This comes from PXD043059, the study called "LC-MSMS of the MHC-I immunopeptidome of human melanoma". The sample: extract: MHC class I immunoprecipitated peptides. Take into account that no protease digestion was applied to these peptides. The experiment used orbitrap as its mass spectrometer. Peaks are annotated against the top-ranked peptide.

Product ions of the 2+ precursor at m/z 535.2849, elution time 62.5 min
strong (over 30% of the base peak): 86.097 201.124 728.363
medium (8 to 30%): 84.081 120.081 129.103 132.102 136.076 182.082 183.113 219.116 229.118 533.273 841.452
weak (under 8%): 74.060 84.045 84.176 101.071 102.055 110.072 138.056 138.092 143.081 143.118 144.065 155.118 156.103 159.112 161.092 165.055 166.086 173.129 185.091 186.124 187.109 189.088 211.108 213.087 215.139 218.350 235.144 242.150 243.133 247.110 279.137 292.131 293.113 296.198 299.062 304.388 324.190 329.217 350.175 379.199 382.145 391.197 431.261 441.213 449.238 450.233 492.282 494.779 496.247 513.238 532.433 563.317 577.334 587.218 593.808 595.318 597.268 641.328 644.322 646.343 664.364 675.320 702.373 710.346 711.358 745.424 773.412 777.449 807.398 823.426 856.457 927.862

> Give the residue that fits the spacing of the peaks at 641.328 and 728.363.
The two peaks differ by 87.035; this matches serine (S), residue mass 87.032.

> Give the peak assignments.
y_1 +L = 132.102, y_2 +M(+15.99) = 279.137, y_3 +A = 350.175, y_4 +Y = 513.238, y_5 +K = 641.328, y_6 +S = 728.363, y_7 +I = 841.452, b_2 +EV = 229.118, y_2-CH4SO = 215.139, y_4-CH4SO = 449.238, y_5-CH4SO = 577.334, y_6-CH4SO = 664.364, y_7-CH4SO = 777.449, b_2-H2O = 211.108, b_3-H2O = 324.190, b_7-H2O = 773.412, a_1 = 102.055, a_2 = 201.124, internal ISK = 329.217, internal SKY = 379.199, internal YAM(+15.99) = 382.145, internal SKYA = 450.233, internal ISKY = 492.282, immonium E-H2O = 84.045, immonium K-NH3 = 84.081, immonium L/I = 86.097, immonium Y = 136.076

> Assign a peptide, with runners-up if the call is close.
#1 EVISKYAM(+15.99)L (99%)